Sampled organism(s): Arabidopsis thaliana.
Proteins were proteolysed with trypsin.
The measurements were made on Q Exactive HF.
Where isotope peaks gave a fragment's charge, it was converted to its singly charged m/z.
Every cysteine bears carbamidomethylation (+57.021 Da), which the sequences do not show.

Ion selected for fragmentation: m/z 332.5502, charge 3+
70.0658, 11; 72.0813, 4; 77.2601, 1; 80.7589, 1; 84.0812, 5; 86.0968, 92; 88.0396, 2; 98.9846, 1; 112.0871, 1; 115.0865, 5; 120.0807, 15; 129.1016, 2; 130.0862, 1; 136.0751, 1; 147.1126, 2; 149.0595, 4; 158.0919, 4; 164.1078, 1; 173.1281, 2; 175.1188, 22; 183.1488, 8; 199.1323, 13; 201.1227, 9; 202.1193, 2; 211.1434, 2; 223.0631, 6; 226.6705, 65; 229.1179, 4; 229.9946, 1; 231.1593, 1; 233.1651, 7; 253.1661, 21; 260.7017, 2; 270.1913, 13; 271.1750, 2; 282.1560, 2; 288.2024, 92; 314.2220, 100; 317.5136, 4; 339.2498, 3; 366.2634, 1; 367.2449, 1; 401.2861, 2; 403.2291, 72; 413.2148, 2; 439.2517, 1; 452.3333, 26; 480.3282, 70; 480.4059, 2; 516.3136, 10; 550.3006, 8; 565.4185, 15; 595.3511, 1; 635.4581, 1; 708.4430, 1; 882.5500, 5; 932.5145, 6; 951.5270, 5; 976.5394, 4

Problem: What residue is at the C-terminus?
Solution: Arginine (R).

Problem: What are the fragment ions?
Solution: y1 175.1188, y2 288.2024, y3 403.2291, y3²⁺ 202.1193, y4 516.3136, y7 882.5500, b2 270.1913, b3 367.2449, b4 480.3282, b6 708.4430, y1-NH3 158.0919, y2-NH3 271.1750, b2-NH3 253.1661, a3 339.2498, a4 452.3333, PL-CO internal 183.1488, LD-CO internal 201.1227, PL internal 211.1434, LD internal 229.1179, PLLD internal 439.2517, imm(P) 70.0658, imm(L/I) 86.0968, imm(D) 88.0396, imm(R-NH3) 112.0871

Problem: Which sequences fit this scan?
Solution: LRPLLDLR (99%)

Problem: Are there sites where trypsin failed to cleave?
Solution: No, none.

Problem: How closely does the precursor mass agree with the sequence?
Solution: Expected m/z 332.5502; deviation 0.0 ppm.